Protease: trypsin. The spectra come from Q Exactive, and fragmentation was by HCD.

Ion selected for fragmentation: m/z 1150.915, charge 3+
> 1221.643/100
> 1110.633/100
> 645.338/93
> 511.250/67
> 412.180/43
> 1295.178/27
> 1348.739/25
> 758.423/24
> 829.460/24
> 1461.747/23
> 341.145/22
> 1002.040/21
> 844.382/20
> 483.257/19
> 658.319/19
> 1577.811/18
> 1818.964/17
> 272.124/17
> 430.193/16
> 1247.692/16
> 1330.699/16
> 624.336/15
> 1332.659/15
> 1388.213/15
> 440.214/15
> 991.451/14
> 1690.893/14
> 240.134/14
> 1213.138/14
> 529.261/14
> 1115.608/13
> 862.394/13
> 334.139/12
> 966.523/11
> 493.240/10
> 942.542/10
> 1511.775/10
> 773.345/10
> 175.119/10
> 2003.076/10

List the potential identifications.
DGVGTVFDAFPDQVAIQLNDTHPALAIPELMR
Reliability: near certain
Alternatives: none found

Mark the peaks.
175.119 -> y1, 645.338 -> y5, 758.423 -> y6, 829.460 -> y7, 942.542 -> y8, 1110.633 -> y10, 1247.692 -> y11, 1348.739 -> y12, 1577.811 -> y14, 1690.893 -> y15, 1818.964 -> y16, 966.523 -> y17++, 2003.076 -> y18, 1002.040 -> y18++, 1115.608 -> y20++, 1221.643 -> y22++, 1295.178 -> y23++, 1330.699 -> y24++, 1388.213 -> y25++, 1461.747 -> y26++, 272.124 -> b3, 430.193 -> b5, 529.261 -> b6, 862.394 -> b9, 1213.138 -> y22-NH3++, 412.180 -> b5-H2O, 511.250 -> b6-H2O, 658.319 -> b7-H2O, 773.345 -> b8-H2O, 844.382 -> b9-H2O, 991.451 -> b10-H2O, 334.139 -> FDA internal, 341.145 -> PDQ internal, 440.214 -> PDQV internal, 624.336 -> PDQVAI internal

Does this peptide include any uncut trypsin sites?
No, none.

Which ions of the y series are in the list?
y1, y5, y6, y7, y8, y10, y11, y12, y14, y15, y16, y17, y18, y20, y22, y23, y24, y25 and y26.